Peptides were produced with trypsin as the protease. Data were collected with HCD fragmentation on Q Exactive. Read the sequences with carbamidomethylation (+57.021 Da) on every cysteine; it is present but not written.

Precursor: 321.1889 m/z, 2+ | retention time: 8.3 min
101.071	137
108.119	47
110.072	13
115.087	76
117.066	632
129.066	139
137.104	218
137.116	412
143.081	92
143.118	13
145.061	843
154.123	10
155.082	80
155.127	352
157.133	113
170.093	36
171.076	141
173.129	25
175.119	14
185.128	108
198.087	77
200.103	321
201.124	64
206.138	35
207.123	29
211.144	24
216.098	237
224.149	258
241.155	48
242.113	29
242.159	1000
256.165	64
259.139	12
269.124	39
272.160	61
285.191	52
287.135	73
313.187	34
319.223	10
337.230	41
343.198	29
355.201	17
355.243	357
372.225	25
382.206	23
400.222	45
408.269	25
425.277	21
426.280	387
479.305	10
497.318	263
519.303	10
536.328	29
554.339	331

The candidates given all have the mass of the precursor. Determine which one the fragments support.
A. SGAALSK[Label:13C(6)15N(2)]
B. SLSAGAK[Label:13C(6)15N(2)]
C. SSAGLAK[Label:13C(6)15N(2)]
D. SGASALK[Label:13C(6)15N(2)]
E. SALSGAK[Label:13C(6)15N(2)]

A. b and y ions that find a matching peak: 10 for A, 3 for B, 2 for C, 6 for D and 4 for E.

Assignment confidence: 99%
Assignments: 155.127 [y1+]; 242.159 [y2+]; 355.243 [y3+]; 426.280 [y4+]; 497.318 [y5+]; 554.339 [y6+]; 145.061 [b2+]; 216.098 [b3+]; 287.135 [b4+]; 400.222 [b5+]; 137.116 [y1-H2O+]; 224.149 [y2-H2O+]; 337.230 [y3-H2O+]; 408.269 [y4-H2O+]; 479.305 [y5-H2O+]; 536.328 [y6-H2O+]; 198.087 [b3-H2O+]; 269.124 [b4-H2O+]; 382.206 [b5-H2O+]; 117.066 [a2+]; 259.139 [a4+]; 372.225 [a5+]; 101.071 [GA-CO internal]; 115.087 [AA-CO internal]; 129.066 [GA internal]; 143.081 [AA internal]; 157.133 [AL-CO internal]; 173.129 [LS-CO internal]; 185.128 [AL internal]; 200.103 [GAA internal]; 201.124 [LS internal]; 256.165 [AAL internal]; 272.160 [ALS internal]; 313.187 [GAAL internal]; 343.198 [AALS internal]